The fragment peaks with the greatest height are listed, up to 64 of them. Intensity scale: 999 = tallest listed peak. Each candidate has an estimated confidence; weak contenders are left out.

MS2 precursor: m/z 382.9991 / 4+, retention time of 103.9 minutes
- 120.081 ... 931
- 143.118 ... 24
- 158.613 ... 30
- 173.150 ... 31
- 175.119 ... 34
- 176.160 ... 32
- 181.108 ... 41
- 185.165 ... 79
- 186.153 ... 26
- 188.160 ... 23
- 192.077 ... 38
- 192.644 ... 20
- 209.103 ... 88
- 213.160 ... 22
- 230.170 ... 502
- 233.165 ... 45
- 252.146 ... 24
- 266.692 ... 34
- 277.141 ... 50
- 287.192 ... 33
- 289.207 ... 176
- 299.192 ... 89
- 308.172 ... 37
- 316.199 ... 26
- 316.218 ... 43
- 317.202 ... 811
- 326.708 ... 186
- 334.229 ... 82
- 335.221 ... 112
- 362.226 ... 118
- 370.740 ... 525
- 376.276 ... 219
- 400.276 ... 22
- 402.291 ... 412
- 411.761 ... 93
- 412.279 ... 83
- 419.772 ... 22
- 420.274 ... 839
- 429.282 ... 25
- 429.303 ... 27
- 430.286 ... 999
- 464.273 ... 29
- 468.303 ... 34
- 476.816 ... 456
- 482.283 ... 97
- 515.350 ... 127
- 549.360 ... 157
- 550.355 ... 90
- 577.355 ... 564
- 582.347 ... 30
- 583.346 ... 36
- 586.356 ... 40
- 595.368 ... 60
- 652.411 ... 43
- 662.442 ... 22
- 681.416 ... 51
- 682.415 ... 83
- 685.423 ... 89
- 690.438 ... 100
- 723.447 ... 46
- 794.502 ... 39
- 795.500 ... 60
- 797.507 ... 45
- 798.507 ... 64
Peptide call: (+229.16)-SIFLVAHRK(+229.16)
Match confidence: near certain, 99%
Other candidates: none close
Monoisotopic mass: 1527.9655 Da | Explained intensity: 85% | Backbone bonds with an ion: 8 of 8 | Protein match: Signal peptidase complex subunit 2 (SPCS2, Q15005) | Residues: 138-146 | Protein's organism: Homo sapiens | Neutral mass: 1527.967 Da
Assigned peaks:
- 120.081 ... 931 <Imm-F>
- 143.118 ... 24 <unknown>
- 158.613 ... 30 <unknown>
- 173.150 ... 31 <unknown>
- 175.119 ... 34 <unknown>
- 176.160 ... 32 <unknown>
- 181.108 ... 41 <internal AH-28>
- 185.165 ... 79 <internal LV-28>
- 186.153 ... 26 <unknown>
- 188.160 ... 23 <unknown>
- 192.077 ... 38 <unknown>
- 192.644 ... 20 <unknown>
- 209.103 ... 88 <internal AH>
- 213.160 ... 22 <internal LV>
- 230.170 ... 502 <intact tag>
- 233.165 ... 45 <unknown>
- 252.146 ... 24 <unknown>
- 266.692 ... 34 <y2^2>
- 277.141 ... 50 <unknown>
- 287.192 ... 33 <unknown>
- 289.207 ... 176 <a1>
- 299.192 ... 89 <unknown>
- 308.172 ... 37 <internal VAH>
- 316.199 ... 26 <unknown>
- 316.218 ... 43 <unknown>
- 317.202 ... 811 <b1>
- 326.708 ... 186 <y3-17^2>
- 334.229 ... 82 <unknown>
- 335.221 ... 112 <y3^2>
- 362.226 ... 118 <y4-17^2>
- 370.740 ... 525 <y4^2>
- 376.276 ... 219 <y1>
- 400.276 ... 22 <unknown>
- 402.291 ... 412 <a2>
- 411.761 ... 93 <y5-17^2>
- 412.279 ... 83 <b2-18>
- 419.772 ... 22 <unknown>
- 420.274 ... 839 <y5^2>
- 429.282 ... 25 <unknown>
- 429.303 ... 27 <unknown>
- 430.286 ... 999 <b2>
- 464.273 ... 29 <internal VAHR>
- 468.303 ... 34 <y6-17^2>
- 476.816 ... 456 <y6^2>
- 482.283 ... 97 <unknown>
- 515.350 ... 127 <y2-17>
- 549.360 ... 157 <a3>
- 550.355 ... 90 <y7^2>
- 577.355 ... 564 <b3>
- 582.347 ... 30 <unknown>
- 583.346 ... 36 <unknown>
- 586.356 ... 40 <unknown>
- 595.368 ... 60 <unknown>
- 652.411 ... 43 <y3-17>
- 662.442 ... 22 <a4>
- 681.416 ... 51 <unknown>
- 682.415 ... 83 <unknown>
- 685.423 ... 89 <unknown>
- 690.438 ... 100 <b4>
- 723.447 ... 46 <y4-17>
- 794.502 ... 39 <unknown>
- 795.500 ... 60 <unknown>
- 797.507 ... 45 <unknown>
- 798.507 ... 64 <unknown>

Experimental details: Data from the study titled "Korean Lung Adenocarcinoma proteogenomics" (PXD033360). The sample under study is from Homo sapiens. Conditions of this sample: material: lung tissue; clinical group: never-smoker lung adenocarcinoma without EGFR or ALK alteration; extract: tryptic peptides, high-pH reversed-phase fraction, global proteome; fraction: 10. Cleavage enzyme: trypsin. Fragment spectra were generated by HCD and measured on Q Exactive.